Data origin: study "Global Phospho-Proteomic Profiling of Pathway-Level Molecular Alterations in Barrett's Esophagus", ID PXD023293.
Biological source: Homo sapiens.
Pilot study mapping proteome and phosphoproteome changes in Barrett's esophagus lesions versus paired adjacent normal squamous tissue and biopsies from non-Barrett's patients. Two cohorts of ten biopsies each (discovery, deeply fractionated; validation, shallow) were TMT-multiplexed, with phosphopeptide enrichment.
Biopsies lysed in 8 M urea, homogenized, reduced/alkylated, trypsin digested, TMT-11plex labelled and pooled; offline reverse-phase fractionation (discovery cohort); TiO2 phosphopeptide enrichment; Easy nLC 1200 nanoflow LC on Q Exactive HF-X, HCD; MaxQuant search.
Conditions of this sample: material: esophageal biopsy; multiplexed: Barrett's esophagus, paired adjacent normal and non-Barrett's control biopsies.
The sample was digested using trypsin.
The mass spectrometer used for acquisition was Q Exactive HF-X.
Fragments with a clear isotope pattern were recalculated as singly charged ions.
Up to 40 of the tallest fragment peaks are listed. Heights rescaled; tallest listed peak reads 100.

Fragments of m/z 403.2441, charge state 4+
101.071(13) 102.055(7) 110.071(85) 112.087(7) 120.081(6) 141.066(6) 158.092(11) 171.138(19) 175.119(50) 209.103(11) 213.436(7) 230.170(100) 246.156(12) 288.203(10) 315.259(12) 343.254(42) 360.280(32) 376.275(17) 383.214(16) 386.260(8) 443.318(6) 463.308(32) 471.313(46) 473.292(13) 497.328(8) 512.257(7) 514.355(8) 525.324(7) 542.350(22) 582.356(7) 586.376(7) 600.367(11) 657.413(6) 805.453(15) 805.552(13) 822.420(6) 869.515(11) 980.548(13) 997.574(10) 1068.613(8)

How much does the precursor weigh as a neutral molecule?
By the relation M = (m/z − 1.00728) × 4, M is 1608.947 Da.

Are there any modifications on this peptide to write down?
Yes. Modification entry: a TMT 6/10/11-plex tag on the N-terminus and a TMT 6/10/11-plex tag on K6.

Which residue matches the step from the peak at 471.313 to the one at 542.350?
A difference of 71.037 is observed; it matches alanine (A), residue mass 71.037.

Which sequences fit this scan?
- (+229.16)-LQAAQK(+229.16)EHAR (0.99)

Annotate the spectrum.
imm. Q 101.071, imm. E 102.055, imm. H 110.071, imm. R-NH3 112.087, y1-NH3 158.092, y1 175.119, int HA 209.103, tag ion 230.170, y2 246.156, a1 315.259, b1 343.254, y3 383.214, a2 443.318, b2 471.313, y4 512.257, a3 514.355, b3-NH3 525.324, b3 542.350, y5 869.515, y6-NH3 980.548, y6 997.574, y7 1068.613